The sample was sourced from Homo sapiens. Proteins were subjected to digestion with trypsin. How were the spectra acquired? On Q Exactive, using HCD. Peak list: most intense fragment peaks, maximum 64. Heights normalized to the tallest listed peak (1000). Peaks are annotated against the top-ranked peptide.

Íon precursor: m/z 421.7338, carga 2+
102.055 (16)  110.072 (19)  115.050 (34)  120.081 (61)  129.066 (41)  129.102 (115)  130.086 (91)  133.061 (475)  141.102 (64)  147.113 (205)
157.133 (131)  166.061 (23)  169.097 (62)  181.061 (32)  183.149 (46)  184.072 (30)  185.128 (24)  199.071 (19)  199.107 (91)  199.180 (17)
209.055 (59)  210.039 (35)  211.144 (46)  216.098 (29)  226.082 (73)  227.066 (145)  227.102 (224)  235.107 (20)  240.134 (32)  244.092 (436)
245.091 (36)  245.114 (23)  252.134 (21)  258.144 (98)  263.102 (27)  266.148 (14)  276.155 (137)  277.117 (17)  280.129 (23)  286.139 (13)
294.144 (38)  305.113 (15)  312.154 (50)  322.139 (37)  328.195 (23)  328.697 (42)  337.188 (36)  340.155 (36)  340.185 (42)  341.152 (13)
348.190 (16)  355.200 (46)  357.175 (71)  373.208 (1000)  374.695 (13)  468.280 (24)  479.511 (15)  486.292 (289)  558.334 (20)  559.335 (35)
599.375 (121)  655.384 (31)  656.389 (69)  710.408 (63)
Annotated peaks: y1 at 147.113, y2 at 276.155, y3 at 373.208, y4 at 486.292, y5 at 599.375, b2 at 244.092, b3 at 357.175, y1-H2O at 129.102, y1-NH3 at 130.086, y2-H2O at 258.144, y3-H2O at 355.200, y4-H2O at 468.280, y6-NH3 at 710.408, b2-H2O at 226.082, b2-NH3 at 227.066, a2 at 216.098, int(LP-CO) at 183.149, int(PE-CO) at 199.107, int(LP) at 211.144, int(PE) at 227.102, int(LPE) at 340.185, imm(E) at 102.055
Candidate peptides:
1. DQLLPEK (confidence 0.99)
PTMs: none
Calculated mass: 841.4545 Da
Error: -1.8 ppm
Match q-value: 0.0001
From protein: Zinc finger protein 384 (ZNF384, Q8TF68)
Residues: 34-40
Taxon: Homo sapiens
Neutral mass: 841.453 Da